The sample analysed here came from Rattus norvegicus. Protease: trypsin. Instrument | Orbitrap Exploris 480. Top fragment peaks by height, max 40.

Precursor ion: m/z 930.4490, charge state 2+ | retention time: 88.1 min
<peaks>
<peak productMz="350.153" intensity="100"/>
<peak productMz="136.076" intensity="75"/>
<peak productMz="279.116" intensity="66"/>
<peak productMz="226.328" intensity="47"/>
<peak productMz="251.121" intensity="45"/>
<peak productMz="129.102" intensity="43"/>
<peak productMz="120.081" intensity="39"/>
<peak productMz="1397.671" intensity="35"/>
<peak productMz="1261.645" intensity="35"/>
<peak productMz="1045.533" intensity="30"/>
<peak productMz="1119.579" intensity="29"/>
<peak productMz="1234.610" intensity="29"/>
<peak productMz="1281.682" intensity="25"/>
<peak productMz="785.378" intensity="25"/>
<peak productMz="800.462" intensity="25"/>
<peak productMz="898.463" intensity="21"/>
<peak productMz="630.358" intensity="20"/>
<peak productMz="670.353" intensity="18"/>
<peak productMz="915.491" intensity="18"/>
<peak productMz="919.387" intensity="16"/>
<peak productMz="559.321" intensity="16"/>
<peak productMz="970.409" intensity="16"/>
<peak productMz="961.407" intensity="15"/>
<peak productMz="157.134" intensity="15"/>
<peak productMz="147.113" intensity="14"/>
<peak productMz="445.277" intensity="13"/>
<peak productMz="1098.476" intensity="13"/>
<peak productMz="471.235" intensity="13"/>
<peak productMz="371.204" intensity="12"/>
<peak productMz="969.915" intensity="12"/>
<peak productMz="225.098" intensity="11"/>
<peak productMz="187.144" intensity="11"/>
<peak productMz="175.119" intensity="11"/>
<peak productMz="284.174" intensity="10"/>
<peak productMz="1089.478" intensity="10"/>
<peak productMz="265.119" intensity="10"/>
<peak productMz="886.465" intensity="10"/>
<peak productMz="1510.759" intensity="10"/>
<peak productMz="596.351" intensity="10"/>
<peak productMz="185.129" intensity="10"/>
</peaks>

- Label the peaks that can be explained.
  147.11  y1
445.28  y4
559.32  y5
630.36  y6
800.46  y8
915.49  y9
1119.58  y11
1234.61  y12
1397.67  y13
1510.76  y14
279.12  b2
350.15  b3
129.10  y1-H2O
898.46  y9-NH3
1045.53  y10-NH3
251.12  a2
157.13  internal AI-CO
185.13  internal AI
120.08  immonium F
136.08  immonium Y

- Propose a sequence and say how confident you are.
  {"MFAIYDGFDGLANGQIK": "very high, 99%"}

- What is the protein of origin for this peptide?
  ATP-dependent 6-phosphofructokinase, platelet type (Pfkp, P47860), residues 443 to 459.

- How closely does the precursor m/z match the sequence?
  The calculated m/z is 930.4535, so the error is -4.8 ppm.